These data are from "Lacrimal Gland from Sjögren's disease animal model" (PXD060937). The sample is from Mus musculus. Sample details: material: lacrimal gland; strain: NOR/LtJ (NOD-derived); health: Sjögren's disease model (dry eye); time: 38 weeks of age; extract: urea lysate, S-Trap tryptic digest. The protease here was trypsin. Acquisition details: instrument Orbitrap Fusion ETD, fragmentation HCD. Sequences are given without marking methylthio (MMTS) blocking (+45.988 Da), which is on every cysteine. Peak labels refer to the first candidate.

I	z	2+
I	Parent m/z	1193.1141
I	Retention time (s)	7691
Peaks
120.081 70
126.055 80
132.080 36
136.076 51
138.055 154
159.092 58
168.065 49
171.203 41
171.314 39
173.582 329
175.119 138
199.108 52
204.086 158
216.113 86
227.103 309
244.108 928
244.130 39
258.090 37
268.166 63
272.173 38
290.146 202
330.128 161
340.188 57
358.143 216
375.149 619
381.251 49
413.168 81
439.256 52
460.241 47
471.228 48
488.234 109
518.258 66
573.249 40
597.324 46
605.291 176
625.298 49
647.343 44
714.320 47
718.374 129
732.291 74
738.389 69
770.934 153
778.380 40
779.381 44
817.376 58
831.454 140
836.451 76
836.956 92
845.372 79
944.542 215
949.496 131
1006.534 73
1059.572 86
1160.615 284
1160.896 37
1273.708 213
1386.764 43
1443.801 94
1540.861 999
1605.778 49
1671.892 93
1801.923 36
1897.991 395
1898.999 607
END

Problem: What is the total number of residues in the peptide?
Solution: 21 residues long.

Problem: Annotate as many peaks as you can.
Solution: 175.119 [y1] | 290.146 [y2] | 518.258 [y4] | 605.291 [y5] | 718.374 [y6] | 831.454 [y7] | 944.542 [y8] | 1059.572 [y9] | 1160.615 [y10] | 1273.708 [y11] | 1386.764 [y12] | 1443.801 [y13] | 1540.861 [y14] | 770.934 [y14++] | 1671.892 [y15] | 836.451 [y15++] | 1897.991 [y17] | 949.496 [y17++] | 244.108 [b2] | 375.149 [b3] | 488.234 [b4] | 714.320 [b6] | 845.372 [b7] | 216.113 [a2] | 460.241 [a4] | 817.376 [a7] | 199.108 [internal PE-CO] | 227.103 [internal PE] | 268.166 [internal PGL] | 340.188 [internal LPE] | 358.143 [internal PEM] | 381.251 [internal PGLI] | 471.228 [internal MLPE] | 597.324 [internal PGLITD] | 625.298 [internal PEMPGL] | 159.092 [Imm-W] | 836.956 [y15++ isotope] | 1898.999 [y17 isotope]

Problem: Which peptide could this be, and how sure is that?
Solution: GWMLPEMPGLITDILLSLDDR [confident, 99%]